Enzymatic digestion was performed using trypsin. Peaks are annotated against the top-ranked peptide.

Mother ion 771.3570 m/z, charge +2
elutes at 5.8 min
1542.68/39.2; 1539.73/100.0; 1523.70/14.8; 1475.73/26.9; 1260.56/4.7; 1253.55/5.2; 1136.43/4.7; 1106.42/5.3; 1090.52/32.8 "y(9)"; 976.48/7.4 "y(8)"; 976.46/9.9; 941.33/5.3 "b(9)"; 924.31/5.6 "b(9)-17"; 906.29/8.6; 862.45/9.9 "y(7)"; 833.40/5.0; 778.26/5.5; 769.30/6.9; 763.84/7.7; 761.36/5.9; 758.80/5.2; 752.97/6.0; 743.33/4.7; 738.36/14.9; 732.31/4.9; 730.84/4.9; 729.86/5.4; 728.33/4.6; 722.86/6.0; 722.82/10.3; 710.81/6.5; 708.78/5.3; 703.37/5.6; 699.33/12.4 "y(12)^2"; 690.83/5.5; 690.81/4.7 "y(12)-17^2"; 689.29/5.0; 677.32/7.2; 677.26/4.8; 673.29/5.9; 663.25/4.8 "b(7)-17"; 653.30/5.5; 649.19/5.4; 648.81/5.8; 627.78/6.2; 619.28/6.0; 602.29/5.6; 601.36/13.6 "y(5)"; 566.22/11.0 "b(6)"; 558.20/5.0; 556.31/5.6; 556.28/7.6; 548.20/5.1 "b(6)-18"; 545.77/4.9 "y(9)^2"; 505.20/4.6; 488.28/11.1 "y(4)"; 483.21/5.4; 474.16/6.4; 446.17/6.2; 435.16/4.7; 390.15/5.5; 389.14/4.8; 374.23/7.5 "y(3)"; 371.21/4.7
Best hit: SGGSYNNNM[Oxidation]LNINK (confident)
Molecular formula: C62H100N20O24S | Calculated mass: 1540.6940 Da | Error: +3.5 ppm | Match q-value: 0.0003